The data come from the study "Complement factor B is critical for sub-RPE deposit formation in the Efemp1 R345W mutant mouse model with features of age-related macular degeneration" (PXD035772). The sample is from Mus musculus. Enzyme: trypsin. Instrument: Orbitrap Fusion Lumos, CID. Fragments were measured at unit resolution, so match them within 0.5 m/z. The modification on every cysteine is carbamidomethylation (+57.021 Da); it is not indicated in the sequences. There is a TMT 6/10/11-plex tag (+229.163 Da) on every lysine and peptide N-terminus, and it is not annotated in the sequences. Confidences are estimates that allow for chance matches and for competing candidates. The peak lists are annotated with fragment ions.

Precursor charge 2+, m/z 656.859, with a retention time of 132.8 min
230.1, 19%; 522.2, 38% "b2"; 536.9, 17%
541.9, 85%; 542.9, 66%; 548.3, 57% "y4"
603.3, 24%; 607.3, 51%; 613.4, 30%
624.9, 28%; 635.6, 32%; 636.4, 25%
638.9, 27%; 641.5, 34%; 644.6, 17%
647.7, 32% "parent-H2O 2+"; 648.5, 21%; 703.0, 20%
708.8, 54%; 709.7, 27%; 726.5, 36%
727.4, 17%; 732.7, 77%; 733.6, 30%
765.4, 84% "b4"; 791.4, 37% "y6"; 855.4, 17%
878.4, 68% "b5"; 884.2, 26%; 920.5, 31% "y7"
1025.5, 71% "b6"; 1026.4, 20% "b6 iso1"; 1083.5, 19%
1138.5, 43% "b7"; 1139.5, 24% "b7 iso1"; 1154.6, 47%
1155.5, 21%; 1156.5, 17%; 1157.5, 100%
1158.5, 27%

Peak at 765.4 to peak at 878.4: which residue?
The interval measures 113.0 and matches leucine or isoleucine (L/I), residue mass 113.1.

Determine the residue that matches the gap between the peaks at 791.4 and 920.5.
The distance between the peaks is 129.1, which fits the residue mass of glutamate (E), 129.0.

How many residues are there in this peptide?
Residue count: 8.

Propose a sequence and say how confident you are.
YENELFLR
Estimated confidence: confident
Other candidates: none found

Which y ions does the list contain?
y4, y6 and y7.

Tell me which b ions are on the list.
b2, b4, b5, b6 and b7.

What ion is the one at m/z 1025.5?
The ion at m/z 1025.5 is b6, corresponding to the first 6 residues (YENELF), charge 1+.

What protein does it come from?
Keratin, type I cytoskeletal 16 (Krt16, Q9Z2K1), residues 202 to 209 (other genes whose proteins hold it: 1).